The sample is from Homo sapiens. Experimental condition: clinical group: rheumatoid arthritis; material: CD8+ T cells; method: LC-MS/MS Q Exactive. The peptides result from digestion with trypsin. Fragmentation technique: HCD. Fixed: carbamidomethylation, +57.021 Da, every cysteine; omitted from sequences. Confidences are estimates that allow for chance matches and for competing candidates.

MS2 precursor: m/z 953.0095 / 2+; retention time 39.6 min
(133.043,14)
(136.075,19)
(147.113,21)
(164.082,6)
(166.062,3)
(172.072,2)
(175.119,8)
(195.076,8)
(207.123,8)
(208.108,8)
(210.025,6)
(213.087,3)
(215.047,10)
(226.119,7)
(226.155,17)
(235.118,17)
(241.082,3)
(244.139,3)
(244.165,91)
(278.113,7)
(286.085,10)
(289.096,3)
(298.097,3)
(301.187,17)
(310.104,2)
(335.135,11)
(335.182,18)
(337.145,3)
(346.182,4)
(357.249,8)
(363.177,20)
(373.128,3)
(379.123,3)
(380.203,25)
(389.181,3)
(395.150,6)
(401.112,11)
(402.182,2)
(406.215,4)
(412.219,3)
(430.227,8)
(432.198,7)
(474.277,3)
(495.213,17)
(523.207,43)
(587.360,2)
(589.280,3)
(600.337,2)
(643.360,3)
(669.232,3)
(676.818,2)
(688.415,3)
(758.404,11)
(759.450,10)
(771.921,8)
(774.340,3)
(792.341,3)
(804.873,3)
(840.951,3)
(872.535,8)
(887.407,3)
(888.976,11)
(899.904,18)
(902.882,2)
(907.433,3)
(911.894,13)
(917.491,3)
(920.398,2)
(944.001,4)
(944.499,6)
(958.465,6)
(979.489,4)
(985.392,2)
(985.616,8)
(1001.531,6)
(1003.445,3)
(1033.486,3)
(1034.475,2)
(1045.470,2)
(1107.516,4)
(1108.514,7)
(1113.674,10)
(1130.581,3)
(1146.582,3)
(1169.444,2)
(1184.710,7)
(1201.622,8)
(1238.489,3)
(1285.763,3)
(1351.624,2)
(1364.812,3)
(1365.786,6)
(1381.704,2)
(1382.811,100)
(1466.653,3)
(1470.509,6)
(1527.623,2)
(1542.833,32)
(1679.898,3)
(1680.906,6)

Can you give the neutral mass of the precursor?
1904.004 Da, i.e. (m/z − 1.00728) × 2.

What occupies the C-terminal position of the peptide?
Arginine, written R.

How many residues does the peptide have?
A total of 18 residues.

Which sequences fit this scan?
AGPHCPTAQLIATLKNGR
Confidence: secure, 99%

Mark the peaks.
ion	m/z
y13	1382.81
b5	523.21
y14	1542.83
b4	363.18
a4	335.18
a5	495.21
Imm-C(cam)	133.04
y16²⁺	888.98
y7	759.45
y10	1113.67
y14²⁺	771.92
b3-H2O	208.11
y1	175.12
y8	872.54
y9	985.62
b3	226.12
y11	1184.71
y13-NH3	1365.79
y15 M+1	1680.91
precursor-NH3²⁺	944.50
int(PHC)	395.15
y3	346.18
precursor-H2O²⁺	944.00
y15	1679.90
y6	688.42
b10	1033.49
y4	474.28
b11	1146.58
y13-H2O	1364.81
y12	1285.76
b8	792.34
b8-H2O	774.34
y17²⁺	917.49
b9	920.40
y5	587.36

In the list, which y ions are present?
y1, y3, y4, y5, y6, y7, y8, y9, y10, y11, y12, y13, y14, y15, y16 and y17.